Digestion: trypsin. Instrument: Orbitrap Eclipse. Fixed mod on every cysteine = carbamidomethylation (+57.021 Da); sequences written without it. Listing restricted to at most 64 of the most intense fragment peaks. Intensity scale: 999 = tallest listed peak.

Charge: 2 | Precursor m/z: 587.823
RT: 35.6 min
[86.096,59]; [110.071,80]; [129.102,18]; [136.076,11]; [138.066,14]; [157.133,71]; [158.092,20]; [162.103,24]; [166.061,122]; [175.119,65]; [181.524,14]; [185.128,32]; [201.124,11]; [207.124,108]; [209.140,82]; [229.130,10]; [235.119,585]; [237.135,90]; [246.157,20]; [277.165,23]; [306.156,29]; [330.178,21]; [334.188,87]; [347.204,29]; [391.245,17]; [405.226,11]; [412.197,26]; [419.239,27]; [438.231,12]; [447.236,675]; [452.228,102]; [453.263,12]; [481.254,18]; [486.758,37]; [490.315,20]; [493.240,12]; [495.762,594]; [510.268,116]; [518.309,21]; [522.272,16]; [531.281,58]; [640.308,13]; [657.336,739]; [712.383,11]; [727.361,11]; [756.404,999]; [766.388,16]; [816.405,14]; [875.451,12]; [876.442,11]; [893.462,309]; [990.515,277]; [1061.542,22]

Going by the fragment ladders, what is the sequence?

Precursor m/z = 587.823, charge = 2+, neutral mass = 1173.631 Da.

y ladder (C-terminus first), start = water + proton (19.018):
y1 175.119: +156.101 = R
y2 246.157: +71.038 = A
y3 347.204: +101.047 = T
y4 510.268: +163.064 = Y
y5 657.336: +147.068 = F
y6 756.404: +99.068 = V
y7 893.462: +137.058 = H
y8 990.515: +97.053 = P
MH+ - last y ion: 184.12 = a gap (could be A + L/I, in either order)

With a proton (1.007) as the starting point, the b ladder from the N-terminus reads:
b2 185.128: +184.121 = a gap (could be A + L/I, in either order)
b4 419.239: +234.111 = a gap (could be A + Y, or F + S, or H + P, in either order)
b5 518.309: +99.070 = V

What the steps support is <184.121>PHVFYTAR; they leave the rest open.

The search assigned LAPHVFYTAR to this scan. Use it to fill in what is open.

184.121 Da is LA, whose residues add up to 184.121.
Total: 1173.629 Da calculated, 1173.631 Da from the precursor.

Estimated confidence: very strong, 99%
Explained peaks:
175.119	y1
246.157	y2
347.204	y3
510.268	y4
657.336	y5
756.404	y6
893.462	y7
447.236	y7²⁺
990.515	y8
495.762	y8²⁺
531.281	y9²⁺
185.128	b2
419.239	b4
518.309	b5
158.092	y1-NH3
229.130	y2-NH3
330.178	y3-NH3
493.240	y4-NH3
640.308	y5-NH3
875.451	y7-H2O
876.442	y7-NH3
438.231	y7-H2O²⁺
486.758	y8-H2O²⁺
522.272	y9-H2O²⁺
157.133	a2
391.245	a4
490.315	a5
207.124	int. PH-CO
209.140	int. HV-CO
235.119	int. PH
237.135	int. HV
306.156	int. APH
334.188	int. PHV
405.226	int. APHV
481.254	int. PHVF
86.096	imm(L/I)
110.071	imm(H)
136.076	imm(Y)